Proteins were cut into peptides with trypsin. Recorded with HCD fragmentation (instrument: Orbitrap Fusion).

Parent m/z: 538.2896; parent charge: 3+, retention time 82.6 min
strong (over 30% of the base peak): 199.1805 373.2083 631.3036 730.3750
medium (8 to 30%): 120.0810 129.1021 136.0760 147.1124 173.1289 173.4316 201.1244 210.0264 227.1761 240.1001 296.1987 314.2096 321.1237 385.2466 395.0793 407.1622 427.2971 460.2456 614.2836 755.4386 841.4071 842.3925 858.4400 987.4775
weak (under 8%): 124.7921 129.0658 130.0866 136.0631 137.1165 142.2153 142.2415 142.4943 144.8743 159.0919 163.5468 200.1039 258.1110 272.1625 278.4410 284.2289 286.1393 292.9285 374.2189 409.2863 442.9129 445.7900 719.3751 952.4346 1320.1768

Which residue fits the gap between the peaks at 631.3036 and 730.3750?
With a residue mass of 99.0684, valine (V) matches the gap of 99.0714.

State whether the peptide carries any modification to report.
Modifications to report: none.

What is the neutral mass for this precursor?
Mass (neutral) 1611.847 Da, computed as (m/z − 1.00728) × 3.

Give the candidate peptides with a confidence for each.
ILSLAQEQVGNSPEK (prob. 99%)

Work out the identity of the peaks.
{"y1-H2O": 129.1021, "y1-NH3": 130.0866, "y1": 147.1124, "int LS-CO": 173.1289, "a2": 199.1805, "int AQ": 200.1039, "int LS": 201.1244, "b2": 227.1761, "int QE-H2O": 240.1001, "int QE": 258.1110, "int SLA": 272.1625, "b3-H2O": 296.1987, "b3": 314.2096, "y3": 373.2083, "int LSLA": 385.2466, "b4-H2O": 409.2863, "b4": 427.2971, "y4": 460.2456, "y6-NH3": 614.2836, "y6": 631.3036, "y7": 730.3750, "b7": 755.4386, "y8-NH3": 841.4071, "y8": 858.4400, "y9": 987.4775}

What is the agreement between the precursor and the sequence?
Taking 538.2895 as the calculated m/z, the error equals +0.1 ppm.

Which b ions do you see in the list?
b2, b3, b4 and b7.

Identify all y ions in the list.
y1, y3, y4, y6, y7, y8 and y9.